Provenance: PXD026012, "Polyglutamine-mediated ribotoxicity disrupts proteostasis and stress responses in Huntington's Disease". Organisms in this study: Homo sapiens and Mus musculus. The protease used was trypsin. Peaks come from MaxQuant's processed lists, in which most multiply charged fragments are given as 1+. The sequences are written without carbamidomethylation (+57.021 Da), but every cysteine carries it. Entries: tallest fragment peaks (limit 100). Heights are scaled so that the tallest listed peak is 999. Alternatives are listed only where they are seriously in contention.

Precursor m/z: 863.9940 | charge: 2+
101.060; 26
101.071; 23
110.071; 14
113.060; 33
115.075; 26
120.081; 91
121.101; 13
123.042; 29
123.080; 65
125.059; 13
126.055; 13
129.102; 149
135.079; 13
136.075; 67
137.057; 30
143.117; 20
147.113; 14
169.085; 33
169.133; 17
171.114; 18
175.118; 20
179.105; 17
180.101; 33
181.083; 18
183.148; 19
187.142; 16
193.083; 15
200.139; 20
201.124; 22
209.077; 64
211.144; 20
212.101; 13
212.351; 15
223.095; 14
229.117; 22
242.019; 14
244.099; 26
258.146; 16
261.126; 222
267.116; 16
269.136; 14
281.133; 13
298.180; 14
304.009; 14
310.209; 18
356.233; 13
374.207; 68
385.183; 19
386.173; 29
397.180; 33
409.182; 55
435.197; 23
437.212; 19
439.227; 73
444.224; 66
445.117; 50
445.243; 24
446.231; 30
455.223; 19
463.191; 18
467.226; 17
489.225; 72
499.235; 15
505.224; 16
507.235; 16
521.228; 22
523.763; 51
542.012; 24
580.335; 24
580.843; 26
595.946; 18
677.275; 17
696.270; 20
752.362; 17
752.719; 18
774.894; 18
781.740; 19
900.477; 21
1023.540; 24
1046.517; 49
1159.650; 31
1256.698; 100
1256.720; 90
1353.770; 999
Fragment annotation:
- y1 +K, 147.113
- y11, 1159.650
- y11++, 580.335
- y12 +P, 1256.720
- y13 +P, 1353.770
- b2 +LM(+15.99), 261.126
- b3 +L, 374.207
- y1-H2O, 129.102
- b3-CH4SO, 310.209
- internal LP-CO, 183.148
- internal IS, 201.124
- internal LP, 211.144
- internal ISG, 258.146
- immonium F, 120.081
Best match: LM(+15.99)LPPPPLTISGVFTK, very likely
Modified residues: oxidation on M2
Chemical formula: C82H135N17O21S
Matched intensity: 49%
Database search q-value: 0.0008
Protein match: DNA ligase 1 (Lig1, P37913)
Protein's organism: Mus musculus
Order taken from the database: L1-M2, P6-T15